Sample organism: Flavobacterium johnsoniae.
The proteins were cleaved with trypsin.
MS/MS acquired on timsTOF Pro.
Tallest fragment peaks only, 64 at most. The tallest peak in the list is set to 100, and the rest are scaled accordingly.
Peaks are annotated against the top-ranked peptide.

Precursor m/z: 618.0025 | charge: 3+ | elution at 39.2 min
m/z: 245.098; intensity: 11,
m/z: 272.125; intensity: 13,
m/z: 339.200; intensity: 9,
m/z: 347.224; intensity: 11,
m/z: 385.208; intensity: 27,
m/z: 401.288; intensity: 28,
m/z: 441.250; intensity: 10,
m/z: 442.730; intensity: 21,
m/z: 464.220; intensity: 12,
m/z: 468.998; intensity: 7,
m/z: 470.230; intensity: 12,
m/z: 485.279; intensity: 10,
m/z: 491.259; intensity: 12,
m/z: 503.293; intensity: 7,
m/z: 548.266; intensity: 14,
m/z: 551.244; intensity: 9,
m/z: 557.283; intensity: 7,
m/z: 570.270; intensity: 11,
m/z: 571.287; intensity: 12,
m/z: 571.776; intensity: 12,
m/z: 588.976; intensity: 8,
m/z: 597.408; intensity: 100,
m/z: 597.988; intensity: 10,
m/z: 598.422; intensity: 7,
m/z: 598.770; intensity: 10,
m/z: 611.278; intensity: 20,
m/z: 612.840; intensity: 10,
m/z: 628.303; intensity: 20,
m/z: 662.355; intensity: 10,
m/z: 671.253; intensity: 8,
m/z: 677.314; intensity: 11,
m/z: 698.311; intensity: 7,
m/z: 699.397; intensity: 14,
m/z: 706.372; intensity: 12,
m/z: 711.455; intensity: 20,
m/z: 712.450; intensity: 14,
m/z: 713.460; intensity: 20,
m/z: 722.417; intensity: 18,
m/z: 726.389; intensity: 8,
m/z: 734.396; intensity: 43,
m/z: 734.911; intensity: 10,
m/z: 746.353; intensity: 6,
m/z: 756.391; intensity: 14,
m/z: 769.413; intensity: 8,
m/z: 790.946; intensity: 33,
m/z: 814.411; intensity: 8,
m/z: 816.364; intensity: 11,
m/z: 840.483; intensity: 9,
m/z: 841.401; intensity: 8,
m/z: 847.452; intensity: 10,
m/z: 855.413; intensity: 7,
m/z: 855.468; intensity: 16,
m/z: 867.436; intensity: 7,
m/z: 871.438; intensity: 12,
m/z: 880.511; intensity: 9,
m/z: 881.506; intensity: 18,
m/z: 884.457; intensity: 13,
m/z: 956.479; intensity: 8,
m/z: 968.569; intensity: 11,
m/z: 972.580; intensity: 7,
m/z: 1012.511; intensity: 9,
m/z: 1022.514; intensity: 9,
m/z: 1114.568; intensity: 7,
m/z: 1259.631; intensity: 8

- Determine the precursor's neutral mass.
  (m/z − 1.00728) × 3 = 1850.986 Da.

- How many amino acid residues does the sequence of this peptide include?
  It contains 17 residues.

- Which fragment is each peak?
  272.13 b3, 385.21 b4, 401.29 y3, 442.73 b8 2+, 571.29 b11 2+, 597.41 y5, 611.28 b6-NH3, 628.30 b6, 711.46 y6, 734.40 y13 2+, 756.39 b7, 790.95 y14 2+, 840.48 y7, 855.47 y15 2+, 867.44 b8-NH3, 884.46 b8, 968.57 y9, 1012.51 b10

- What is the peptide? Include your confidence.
  AAELQDKQAGENPVLIR
Match confidence: secure

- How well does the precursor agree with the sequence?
  The computed m/z is 618.0023; the error is therefore +0.3 ppm.

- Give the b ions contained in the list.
  b3, b4, b6, b7, b8, b10 and b11.

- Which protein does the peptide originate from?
  prolyl oligopeptidase (SAMN05444388_101632, A0A1M5GZK3), residues 645 to 661 (shared; other genes: 1).

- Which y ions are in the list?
  y3, y5, y6, y7, y9, y13, y14 and y15.